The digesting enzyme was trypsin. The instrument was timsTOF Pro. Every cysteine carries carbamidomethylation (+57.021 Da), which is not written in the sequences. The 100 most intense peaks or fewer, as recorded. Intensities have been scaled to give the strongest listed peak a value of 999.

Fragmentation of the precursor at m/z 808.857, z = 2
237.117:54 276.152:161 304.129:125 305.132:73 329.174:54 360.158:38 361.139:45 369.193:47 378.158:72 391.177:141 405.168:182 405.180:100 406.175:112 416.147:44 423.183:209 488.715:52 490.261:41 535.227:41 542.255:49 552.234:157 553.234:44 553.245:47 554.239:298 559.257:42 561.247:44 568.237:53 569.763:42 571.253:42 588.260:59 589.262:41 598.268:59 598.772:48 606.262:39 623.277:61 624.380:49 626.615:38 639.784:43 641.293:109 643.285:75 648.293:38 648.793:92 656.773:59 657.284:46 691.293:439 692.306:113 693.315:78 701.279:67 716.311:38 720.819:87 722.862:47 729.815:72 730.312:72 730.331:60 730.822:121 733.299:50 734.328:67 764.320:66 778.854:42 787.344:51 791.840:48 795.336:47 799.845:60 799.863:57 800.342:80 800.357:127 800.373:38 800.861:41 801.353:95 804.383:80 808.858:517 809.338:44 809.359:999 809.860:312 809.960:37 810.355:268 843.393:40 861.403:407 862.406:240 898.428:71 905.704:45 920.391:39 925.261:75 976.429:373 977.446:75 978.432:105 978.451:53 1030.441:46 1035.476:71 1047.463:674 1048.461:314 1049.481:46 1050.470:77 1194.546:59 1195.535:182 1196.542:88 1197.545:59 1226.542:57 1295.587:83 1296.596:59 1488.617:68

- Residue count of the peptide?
  14 amino acid residues.

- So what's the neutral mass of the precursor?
  1615.699 Da, from (m/z − 1.00728) × 2.

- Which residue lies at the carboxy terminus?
  K (lysine).

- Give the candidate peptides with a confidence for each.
  #1 GTYTFADGLHYDEK, probability 99%

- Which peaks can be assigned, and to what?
  276.152: y2+ +EK; 391.177: y3+ +D; 554.239: y4+ +Y; 691.293: y5+ +H; 804.383: y6+ +L; 861.403: y7+ +G; 976.429: y8+ +D; 488.715: y8++; 1047.463: y9+ +A; 1194.546: y10+ +F; 1295.587: y11+ +T; 648.293: y11++; 729.815: y12++ +Y; 423.183: b4+; 641.293: b6+ +FA; 1226.542: b11+; 787.344: y6-NH3+; 843.393: y7-H2O+; 1030.441: y9-NH3+; 639.784: y11-NH3++; 720.819: y12-H2O++; 304.129: b3-H2O+; 405.180: b4-H2O+; 552.234: b5-H2O+; 623.277: b6-H2O+; 795.336: b8-H2O+; 799.863: p-H2O++; 800.357: p-NH3++; 808.858: p++; 553.234: b5-H2O+ M+1; 730.312: y12++ M+1; 800.861: p-NH3++ M+1; 809.359: p++ M+1; 809.860: p++ M+2; 810.355: p++ M+3; 862.406: y7+ M+1; 1048.461: y9+ M+1; 1296.596: y11+ M+1

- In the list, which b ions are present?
  b4, b6 and b11.

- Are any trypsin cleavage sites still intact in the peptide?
  The peptide contains none.

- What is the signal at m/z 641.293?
  m/z 641.293 is due to b6+, that is, the first 6 residues (GTYTFA), charge 1+.

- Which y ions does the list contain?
  y2, y3, y4, y5, y6, y7, y8, y9, y10, y11 and y12.